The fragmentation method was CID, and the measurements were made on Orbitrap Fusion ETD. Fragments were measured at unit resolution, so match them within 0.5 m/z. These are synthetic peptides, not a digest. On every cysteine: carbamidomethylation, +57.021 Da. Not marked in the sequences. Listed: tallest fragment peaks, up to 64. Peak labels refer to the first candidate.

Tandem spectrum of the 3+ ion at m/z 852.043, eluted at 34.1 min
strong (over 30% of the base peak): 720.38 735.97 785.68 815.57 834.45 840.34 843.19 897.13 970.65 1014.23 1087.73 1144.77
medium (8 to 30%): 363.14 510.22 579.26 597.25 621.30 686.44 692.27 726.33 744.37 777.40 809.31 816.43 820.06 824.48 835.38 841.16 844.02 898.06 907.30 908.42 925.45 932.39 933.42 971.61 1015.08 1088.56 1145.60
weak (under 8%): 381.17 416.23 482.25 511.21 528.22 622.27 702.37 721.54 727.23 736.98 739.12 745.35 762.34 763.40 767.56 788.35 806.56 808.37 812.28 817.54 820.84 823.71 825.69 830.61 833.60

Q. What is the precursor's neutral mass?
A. Take the m/z, subtract 1.00728, multiply what remains by 3, and you get 2553.107 Da.

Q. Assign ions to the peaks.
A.
  416.23 y4
  932.39 y9
  579.26 y11++
  815.57 y15++
  897.13 y16++
  970.65 y17++
  1014.23 y18++
  1087.73 y19++
  1144.77 y20++
  809.31 y21+++
  381.17 b3
  528.22 b4
  762.34 b6
  925.45 b7
  363.14 b3-H2O
  510.22 b4-H2O
  597.25 b5-H2O
  744.37 b6-H2O
  907.30 b7-H2O
  908.42 b7-H2O isotope
  933.42 y9 isotope

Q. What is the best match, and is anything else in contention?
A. EHNFSFYPTFQSHPNSSMPGSR
Estimated confidence: near certain

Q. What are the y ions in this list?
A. y4, y9, y11, y15, y16, y17, y18, y19, y20 and y21.

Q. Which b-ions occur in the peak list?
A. b3, b4, b6 and b7.

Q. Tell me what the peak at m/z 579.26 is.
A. The peak at m/z 579.26 is assigned to y11++, which represents the last 11 residues (SHPNSSMPGSR), charge 2+.